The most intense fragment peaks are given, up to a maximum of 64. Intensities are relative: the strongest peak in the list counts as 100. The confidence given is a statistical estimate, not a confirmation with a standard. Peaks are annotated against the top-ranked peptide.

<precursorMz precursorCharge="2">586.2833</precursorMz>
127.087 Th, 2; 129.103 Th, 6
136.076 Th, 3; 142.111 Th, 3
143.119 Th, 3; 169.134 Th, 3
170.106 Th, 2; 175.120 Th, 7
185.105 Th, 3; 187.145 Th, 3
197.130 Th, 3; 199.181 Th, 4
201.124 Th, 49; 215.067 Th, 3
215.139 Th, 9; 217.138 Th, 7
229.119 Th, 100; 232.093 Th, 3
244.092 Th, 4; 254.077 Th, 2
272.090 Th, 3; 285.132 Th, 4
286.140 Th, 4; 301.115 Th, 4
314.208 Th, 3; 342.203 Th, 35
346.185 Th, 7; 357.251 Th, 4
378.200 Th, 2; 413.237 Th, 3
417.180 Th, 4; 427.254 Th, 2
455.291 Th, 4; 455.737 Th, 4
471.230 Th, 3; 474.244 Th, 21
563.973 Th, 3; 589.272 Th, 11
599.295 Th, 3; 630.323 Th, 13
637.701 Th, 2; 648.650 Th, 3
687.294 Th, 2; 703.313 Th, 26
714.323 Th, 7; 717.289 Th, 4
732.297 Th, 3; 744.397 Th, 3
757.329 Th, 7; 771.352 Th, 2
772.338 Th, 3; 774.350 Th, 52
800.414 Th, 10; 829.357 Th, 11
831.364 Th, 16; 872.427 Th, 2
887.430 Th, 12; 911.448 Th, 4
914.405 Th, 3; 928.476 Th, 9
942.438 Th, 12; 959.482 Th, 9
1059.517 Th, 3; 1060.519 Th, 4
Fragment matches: 175.120 = y1 +R, 346.185 = y3 +GN, 474.244 = y4 +Q, 589.272 = y5 +D, 703.313 = y6 +N, 774.350 = y7 +A, 887.430 = y8 +I, 757.329 = y7-NH3, 301.115 = int. AND
ID: (ac)-EIIANDQGNR
Estimated probability: 0.45
Not ruled out: (ac)-EILANDQGNR (0.45)
Mass alone cannot separate the I and L versions.
Neutral mass: 1170.552 Da

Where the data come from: The sample comes from Homo sapiens. Fragmentation was carried out by HCD.